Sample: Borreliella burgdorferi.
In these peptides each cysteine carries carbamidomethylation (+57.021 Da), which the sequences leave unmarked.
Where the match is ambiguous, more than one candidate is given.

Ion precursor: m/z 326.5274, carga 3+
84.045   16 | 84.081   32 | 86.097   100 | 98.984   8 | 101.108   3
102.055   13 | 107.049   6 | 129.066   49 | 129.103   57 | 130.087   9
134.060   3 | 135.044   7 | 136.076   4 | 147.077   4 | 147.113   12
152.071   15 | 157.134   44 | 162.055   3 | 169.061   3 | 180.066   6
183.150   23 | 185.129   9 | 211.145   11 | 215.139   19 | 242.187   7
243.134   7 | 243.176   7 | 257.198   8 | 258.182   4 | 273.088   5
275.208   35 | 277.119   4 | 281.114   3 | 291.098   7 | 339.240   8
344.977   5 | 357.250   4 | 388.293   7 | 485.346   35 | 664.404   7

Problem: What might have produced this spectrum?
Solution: [Acetyl]-VSTYPLKK
Estimated confidence: 99%
Other possibilities: none close

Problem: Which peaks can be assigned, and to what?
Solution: 147.113 is y1 +K; 275.208 is y2 +K; 388.293 is y3 +L; 485.346 is y4 +P; 243.176 is y4 2+; 129.103 is y1-H2O; 130.087 is y1-NH3; 257.198 is y2-H2O; 258.182 is y2-NH3; 339.240 is internal PLK; 84.081 is immonium K-NH3; 86.097 is immonium L/I; 101.108 is immonium K; 136.076 is immonium Y

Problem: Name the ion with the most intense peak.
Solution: The ion immonium L/I accounts for m/z 86.097: the immonium ion of leucine or isoleucine.

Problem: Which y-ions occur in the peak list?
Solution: y1, y2, y3 and y4.